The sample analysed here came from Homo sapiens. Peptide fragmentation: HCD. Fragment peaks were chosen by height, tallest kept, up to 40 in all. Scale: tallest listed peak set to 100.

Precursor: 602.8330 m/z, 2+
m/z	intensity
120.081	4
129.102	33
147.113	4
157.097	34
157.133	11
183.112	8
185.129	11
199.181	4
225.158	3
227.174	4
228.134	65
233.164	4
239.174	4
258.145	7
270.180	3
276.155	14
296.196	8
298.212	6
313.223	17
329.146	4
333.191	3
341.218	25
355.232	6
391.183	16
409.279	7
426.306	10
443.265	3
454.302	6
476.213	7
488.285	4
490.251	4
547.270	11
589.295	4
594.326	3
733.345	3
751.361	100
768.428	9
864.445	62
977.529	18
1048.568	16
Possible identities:
#1 GVALLFGGVDEK - 99%
Calculated monoisotopic mass: 1203.6499 Da | Bonds covered: 9 of 11 | Species: Homo sapiens | Stretches of unproven order: G1-V2, F6-G7
Annotated peaks:
751.361	y7+
228.134	b3+
864.445	y8+
157.097	b2+
129.102	a2+
341.218	b4+
977.529	y9+
313.223	a4+
1048.568	y10+
391.183	y3+
276.155	y2+
185.129	int AL
547.270	y5+
157.133	int AL-CO
426.306	a5+
258.145	y2-H2O+
298.212	int ALL
454.302	b5+
199.181	int LL-CO
490.251	y4+
147.113	y1+
120.081	immonium F
329.146	int GGVD
227.174	int LL
733.345	y7-H2O+